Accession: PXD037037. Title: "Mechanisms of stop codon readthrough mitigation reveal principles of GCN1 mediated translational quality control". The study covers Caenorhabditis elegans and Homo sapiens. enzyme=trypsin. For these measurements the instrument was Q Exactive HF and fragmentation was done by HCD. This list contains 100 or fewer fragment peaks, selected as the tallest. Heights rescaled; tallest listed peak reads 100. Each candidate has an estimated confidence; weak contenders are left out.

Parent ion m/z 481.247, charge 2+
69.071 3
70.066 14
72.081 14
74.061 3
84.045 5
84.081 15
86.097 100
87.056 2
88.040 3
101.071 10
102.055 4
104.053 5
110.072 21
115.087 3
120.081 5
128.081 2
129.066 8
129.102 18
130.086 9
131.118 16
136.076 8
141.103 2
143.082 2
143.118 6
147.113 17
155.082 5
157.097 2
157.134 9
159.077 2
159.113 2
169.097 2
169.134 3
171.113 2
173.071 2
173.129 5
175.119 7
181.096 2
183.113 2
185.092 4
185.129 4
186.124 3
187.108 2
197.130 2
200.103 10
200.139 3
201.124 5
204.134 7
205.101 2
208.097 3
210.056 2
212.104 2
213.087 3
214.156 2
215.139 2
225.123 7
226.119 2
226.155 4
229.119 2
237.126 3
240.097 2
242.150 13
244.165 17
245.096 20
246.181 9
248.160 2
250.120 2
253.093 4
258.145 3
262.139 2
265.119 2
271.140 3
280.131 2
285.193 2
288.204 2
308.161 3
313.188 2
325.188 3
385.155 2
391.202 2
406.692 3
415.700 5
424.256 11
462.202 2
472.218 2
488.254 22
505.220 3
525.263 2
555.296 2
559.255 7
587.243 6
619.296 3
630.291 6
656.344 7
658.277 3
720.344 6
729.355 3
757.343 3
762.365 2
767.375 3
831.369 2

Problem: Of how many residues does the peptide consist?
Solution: 8 residues in total.

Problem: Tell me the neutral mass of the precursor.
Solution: The m/z less the proton mass (1.00728), all multiplied by 2, is 960.479 Da.

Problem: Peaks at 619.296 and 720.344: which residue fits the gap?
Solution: Taking the difference yields 101.048, in agreement with threonine (T), residue mass 101.048.

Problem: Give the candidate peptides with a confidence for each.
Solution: IQTMPM(ox)PK
Est. probability: 0.98

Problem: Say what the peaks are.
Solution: 70.07 (imm P), 74.06 (imm T), 84.05 (imm Q-NH3), 84.08 (imm K-NH3), 86.10 (imm L/I), 101.07 (imm Q), 104.05 (imm M), 129.10 (y1-H2O), 130.09 (y1-NH3), 147.11 (y1), 214.16 (a2), 225.12 (b2-NH3), 226.16 (y2-H2O), 242.15 (b2), 244.17 (y2), 325.19 (b3-H2O), 391.20 (y3), 415.70 (y7-H2O 2+), 424.26 (y4-CH4SO), 488.25 (y4), 555.30 (y5-CH4SO), 619.30 (y5), 656.34 (y6-CH4SO), 720.34 (y6), 831.37 (y7-NH3)

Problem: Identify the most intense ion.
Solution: It is imm L/I at m/z 86.097: the immonium ion of leucine or isoleucine.